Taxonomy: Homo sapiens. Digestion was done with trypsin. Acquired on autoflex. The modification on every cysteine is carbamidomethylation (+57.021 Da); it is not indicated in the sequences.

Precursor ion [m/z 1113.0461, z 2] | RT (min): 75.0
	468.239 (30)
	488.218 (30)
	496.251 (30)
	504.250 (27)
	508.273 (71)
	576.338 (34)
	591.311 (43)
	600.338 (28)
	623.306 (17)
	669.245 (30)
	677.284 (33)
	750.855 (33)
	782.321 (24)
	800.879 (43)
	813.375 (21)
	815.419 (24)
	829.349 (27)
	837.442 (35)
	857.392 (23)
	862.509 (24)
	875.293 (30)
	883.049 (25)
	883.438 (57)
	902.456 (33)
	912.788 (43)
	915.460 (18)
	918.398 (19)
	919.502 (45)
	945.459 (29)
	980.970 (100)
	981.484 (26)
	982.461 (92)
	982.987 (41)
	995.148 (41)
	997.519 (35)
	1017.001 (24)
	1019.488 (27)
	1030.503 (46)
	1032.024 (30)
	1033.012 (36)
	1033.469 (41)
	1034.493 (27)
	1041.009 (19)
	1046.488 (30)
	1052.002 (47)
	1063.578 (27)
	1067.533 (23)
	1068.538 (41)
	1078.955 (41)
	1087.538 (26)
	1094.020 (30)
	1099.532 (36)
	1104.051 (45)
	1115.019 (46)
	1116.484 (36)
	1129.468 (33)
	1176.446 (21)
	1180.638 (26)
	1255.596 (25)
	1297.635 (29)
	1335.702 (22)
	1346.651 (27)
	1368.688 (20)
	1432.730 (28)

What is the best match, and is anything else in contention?
  GQYISPFHDIPIYADKDVF (almost certain)

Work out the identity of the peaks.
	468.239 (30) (unknown)
	488.218 (30) (unknown)
	496.251 (30) (unknown)
	504.250 (27) (unknown)
	508.273 (71) (y4+)
	576.338 (34) (unknown)
	591.311 (43) (unknown)
	600.338 (28) (unknown)
	623.306 (17) (y5+)
	669.245 (30) (unknown)
	677.284 (33) (unknown)
	750.855 (33) (unknown)
	782.321 (24) (unknown)
	800.879 (43) (unknown)
	813.375 (21) (unknown)
	815.419 (24) (unknown)
	829.349 (27) (unknown)
	837.442 (35) (unknown)
	857.392 (23) (y7+)
	862.509 (24) (unknown)
	875.293 (30) (unknown)
	883.049 (25) (unknown)
	883.438 (57) (unknown)
	902.456 (33) (unknown)
	912.788 (43) (unknown)
	915.460 (18) (unknown)
	918.398 (19) (unknown)
	919.502 (45) (unknown)
	945.459 (29) (unknown)
	980.970 (100) (b17++)
	981.484 (26) (unknown)
	982.461 (92) (unknown)
	982.987 (41) (unknown)
	995.148 (41) (unknown)
	997.519 (35) (unknown)
	1017.001 (24) (unknown)
	1019.488 (27) (unknown)
	1030.503 (46) (b18++)
	1032.024 (30) (unknown)
	1033.012 (36) (unknown)
	1033.469 (41) (unknown)
	1034.493 (27) (unknown)
	1041.009 (19) (unknown)
	1046.488 (30) (unknown)
	1052.002 (47) (unknown)
	1063.578 (27) (unknown)
	1067.533 (23) (y9+)
	1068.538 (41) (unknown)
	1078.955 (41) (unknown)
	1087.538 (26) (unknown)
	1094.020 (30) (unknown)
	1099.532 (36) (unknown)
	1104.051 (45) (precursor-H2O++)
	1115.019 (46) (unknown)
	1116.484 (36) (unknown)
	1129.468 (33) (unknown)
	1176.446 (21) (unknown)
	1180.638 (26) (y10+)
	1255.596 (25) (b11+)
	1297.635 (29) (unknown)
	1335.702 (22) (unknown)
	1346.651 (27) (unknown)
	1368.688 (20) (b12+)
	1432.730 (28) (y12+)

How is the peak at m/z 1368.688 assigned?
m/z 1368.688 is labelled b12+, which refers to the first 12 residues (GQYISPFHDIPI), charge 1+.

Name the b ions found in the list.
b11, b12, b17 and b18.